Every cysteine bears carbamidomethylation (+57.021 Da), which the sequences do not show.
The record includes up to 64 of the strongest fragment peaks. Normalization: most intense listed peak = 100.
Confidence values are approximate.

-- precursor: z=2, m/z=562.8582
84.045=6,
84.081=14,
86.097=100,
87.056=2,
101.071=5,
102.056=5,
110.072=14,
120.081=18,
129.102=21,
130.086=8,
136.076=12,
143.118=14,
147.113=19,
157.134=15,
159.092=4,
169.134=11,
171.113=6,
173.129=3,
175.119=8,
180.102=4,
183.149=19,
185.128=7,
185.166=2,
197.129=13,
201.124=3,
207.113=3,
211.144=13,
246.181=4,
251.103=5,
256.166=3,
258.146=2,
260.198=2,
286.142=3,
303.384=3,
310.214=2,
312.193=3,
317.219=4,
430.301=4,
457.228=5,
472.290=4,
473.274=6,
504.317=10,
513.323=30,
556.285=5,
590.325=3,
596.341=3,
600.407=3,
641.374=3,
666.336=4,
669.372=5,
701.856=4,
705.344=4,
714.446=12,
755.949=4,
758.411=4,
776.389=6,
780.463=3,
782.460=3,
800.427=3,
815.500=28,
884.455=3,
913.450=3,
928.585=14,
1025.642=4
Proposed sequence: VPLTNAVLAVK
Estimated confidence: almost certain, 99%
Modifications: none | Formula: C52H93N13O14 | Calculated monoisotopic mass: 1123.6965 Da | Error: +4.8 ppm | Matched intensity: 69% | Protein: Dynamin-binding protein (DNMBP, Q6XZF7) | Residues: 948-958 | Organism: Homo sapiens | Measured neutral mass: 1123.702 Da | Order not fixed by the main ion series: none
Explained peaks: 84.081 [K-NH3 immonium], 86.097 [L/I immonium], 87.056 [N immonium], 129.102 [y1-H2O], 130.086 [y1-NH3], 143.118 [internal-AV-CO], 147.113 [y1], 157.134 [internal-LA-CO], 169.134 [a2], 171.113 [internal-AV], 183.149 [internal-PL-CO], 185.128 [internal-LA], 197.129 [b2], 211.144 [internal-PL], 246.181 [y2], 310.214 [b3], 312.193 [internal-PLT], 317.219 [y3], 430.301 [y4], 504.317 [y10-H2O++], 513.323 [y10++], 596.341 [b6], 600.407 [y6], 714.446 [y7], 815.500 [y8], 928.585 [y9], 1025.642 [y10]

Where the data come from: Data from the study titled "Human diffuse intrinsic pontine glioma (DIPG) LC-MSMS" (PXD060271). The sample was sourced from Homo sapiens. Sample details: material: cells; extract: anti-Flag immunoprecipitation. Cleaved with trypsin. Run on Q Exactive HF, fragmented with HCD.